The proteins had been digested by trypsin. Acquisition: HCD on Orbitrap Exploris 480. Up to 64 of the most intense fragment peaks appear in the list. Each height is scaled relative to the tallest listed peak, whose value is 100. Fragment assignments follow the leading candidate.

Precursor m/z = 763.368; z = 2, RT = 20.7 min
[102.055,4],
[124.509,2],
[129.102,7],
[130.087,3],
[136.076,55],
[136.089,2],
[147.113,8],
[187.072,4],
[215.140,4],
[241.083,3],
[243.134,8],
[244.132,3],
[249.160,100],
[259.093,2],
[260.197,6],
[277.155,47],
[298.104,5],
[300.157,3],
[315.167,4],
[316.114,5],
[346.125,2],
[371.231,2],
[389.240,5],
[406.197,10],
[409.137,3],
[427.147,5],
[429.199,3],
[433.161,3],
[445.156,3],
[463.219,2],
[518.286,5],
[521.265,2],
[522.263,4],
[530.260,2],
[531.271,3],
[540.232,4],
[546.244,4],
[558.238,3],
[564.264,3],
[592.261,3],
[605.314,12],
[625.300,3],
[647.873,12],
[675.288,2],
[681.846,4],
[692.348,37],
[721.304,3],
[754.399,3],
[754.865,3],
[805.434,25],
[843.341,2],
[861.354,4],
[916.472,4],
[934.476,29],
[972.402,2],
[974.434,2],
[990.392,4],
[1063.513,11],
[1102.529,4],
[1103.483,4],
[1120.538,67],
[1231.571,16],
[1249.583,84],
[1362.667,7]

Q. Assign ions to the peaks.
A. 147.11 -> y1; 260.20 -> y2; 389.24 -> y3; 518.29 -> y4; 605.31 -> y5; 692.35 -> y6; 805.43 -> y7; 934.48 -> y8; 1063.51 -> y9; 1120.54 -> y10; 1249.58 -> y11; 625.30 -> y11++; 1362.67 -> y12; 277.16 -> b2; 406.20 -> b3; 463.22 -> b4; 592.26 -> b5; 721.30 -> b6; 129.10 -> y1-H2O; 130.09 -> y1-NH3; 371.23 -> y3-H2O; 916.47 -> y8-H2O; 1102.53 -> y10-H2O; 1231.57 -> y11-H2O; 249.16 -> a2; 564.26 -> a5; 187.07 -> internal-EG; 215.14 -> internal-LE-CO; 241.08 -> internal-EE-H2O; 243.13 -> internal-LE; 259.09 -> internal-EE; 298.10 -> internal-EGE-H2O; 300.16 -> internal-LEG; 316.11 -> internal-EGE; 346.13 -> internal-SEE; 429.20 -> internal-LEGE; 433.16 -> internal-SSEE; 445.16 -> internal-EGEE; 102.06 -> immonium E; 136.08 -> immonium Y

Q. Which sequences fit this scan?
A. YLEGEELSSEEIK (confidence 99%)